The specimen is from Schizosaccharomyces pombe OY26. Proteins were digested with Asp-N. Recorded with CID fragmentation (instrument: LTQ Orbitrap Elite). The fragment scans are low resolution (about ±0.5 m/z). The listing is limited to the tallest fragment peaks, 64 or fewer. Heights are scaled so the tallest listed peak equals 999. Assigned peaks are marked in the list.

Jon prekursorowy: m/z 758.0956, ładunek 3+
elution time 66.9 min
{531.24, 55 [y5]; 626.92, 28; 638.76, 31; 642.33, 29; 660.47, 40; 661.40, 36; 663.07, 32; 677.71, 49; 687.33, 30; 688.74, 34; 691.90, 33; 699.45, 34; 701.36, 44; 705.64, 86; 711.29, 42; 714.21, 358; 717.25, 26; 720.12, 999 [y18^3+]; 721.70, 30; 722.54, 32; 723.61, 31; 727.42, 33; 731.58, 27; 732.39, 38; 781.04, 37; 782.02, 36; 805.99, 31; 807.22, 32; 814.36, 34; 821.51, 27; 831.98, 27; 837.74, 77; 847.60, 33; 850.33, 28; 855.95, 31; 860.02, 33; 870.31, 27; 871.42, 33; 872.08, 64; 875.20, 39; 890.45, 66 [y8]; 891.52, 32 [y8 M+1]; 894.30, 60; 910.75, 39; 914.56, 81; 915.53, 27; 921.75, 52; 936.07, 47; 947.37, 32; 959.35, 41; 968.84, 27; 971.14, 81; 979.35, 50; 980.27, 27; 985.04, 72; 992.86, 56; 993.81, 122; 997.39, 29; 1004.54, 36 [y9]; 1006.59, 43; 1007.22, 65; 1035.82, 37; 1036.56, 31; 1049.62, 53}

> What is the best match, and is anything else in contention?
{"DKAIKRWTIRNMVETAAIR": 0.99}